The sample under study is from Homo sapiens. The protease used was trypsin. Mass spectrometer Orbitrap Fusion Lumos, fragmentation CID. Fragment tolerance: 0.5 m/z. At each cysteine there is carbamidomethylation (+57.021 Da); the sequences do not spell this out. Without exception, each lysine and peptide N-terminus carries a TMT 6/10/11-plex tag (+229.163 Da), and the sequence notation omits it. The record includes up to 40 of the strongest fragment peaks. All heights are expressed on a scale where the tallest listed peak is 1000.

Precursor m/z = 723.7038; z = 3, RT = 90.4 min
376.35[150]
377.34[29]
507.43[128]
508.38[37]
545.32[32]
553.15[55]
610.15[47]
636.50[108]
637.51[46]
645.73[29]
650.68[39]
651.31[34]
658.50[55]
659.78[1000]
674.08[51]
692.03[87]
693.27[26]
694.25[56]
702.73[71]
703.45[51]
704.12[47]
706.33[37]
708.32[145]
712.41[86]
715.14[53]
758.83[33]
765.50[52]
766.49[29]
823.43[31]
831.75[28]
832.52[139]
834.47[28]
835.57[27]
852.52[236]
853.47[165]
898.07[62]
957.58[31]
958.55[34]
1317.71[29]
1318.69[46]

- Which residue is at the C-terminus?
  K (lysine).

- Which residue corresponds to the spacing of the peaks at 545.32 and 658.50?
  The gap equals 113.18 and corresponds to leucine or isoleucine (L/I), which has a residue mass of 113.08.

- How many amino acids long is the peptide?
  15 amino acid residues.

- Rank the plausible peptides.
  SLDIGNQM(ox)NVSEEMK 99%

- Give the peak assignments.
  [(659.78, "b10++"), (852.52, "y5"), (853.47, "y5 13C"), (376.35, "y1"), (507.43, "y2"), (636.50, "y3"), (658.50, "b4"), (765.50, "y4"), (637.51, "y3 13C"), (508.38, "y2 13C"), (545.32, "b3"), (957.58, "b7"), (377.34, "y1 13C"), (1317.71, "b10"), (766.49, "y4 13C"), (834.47, "y5-H2O")]

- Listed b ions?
  b3, b4, b7 and b10.

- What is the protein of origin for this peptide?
  SCY1-like protein 2 (SCYL2, Q6P3W7), residues 622 to 636.